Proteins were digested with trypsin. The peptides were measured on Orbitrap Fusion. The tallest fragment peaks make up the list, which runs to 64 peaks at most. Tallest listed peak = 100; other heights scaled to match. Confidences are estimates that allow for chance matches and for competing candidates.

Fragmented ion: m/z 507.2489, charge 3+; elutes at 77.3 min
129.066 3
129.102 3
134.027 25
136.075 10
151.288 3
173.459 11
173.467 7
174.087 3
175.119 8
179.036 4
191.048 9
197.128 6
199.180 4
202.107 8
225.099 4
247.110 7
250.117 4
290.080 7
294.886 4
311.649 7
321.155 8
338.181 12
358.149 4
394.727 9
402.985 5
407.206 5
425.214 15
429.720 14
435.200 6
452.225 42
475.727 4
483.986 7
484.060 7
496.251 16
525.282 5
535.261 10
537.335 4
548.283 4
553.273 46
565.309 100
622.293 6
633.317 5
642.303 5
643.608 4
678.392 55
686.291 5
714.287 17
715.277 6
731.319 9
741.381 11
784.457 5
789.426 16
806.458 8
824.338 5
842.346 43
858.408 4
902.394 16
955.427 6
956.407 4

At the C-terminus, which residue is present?
It is arginine (R).

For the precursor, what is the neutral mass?
Subtract 1.00728 from the m/z and multiply the result by 3: 1518.725 Da.

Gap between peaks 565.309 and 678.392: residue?
The distance between the peaks is 113.083, which fits the residue mass of leucine or isoleucine (L/I), 113.084.

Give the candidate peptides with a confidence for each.
HSSLAGC[+58.0055]QIINYR
How sure: 99%
Competing matches: none found

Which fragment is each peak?
175.119 [y1]; 338.181 [y2]; 452.225 [y3]; 565.309 [y4]; 678.392 [y5]; 806.458 [y6]; 225.099 [b2]; 425.214 [b4]; 496.251 [b5]; 553.273 [b6]; 714.287 [b7]; 842.346 [b8]; 955.427 [b9]; 321.155 [y2-NH3]; 435.200 [y3-NH3]; 548.283 [y4-NH3]; 789.426 [y6-NH3]; 475.727 [y7-NH3²⁺]; 407.206 [b4-H2O]; 535.261 [b6-H2O]; 824.338 [b8-H2O]; 686.291 [a7]; 129.066 [int AG]; 290.080 [int C[+58.0055]Q]; 136.075 [immonium Y]

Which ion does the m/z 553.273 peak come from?
What appears at m/z 553.273 is b6, namely the first 6 residues (HSSLAG), charge 1+.

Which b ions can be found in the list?
b2, b4, b5, b6, b7, b8 and b9.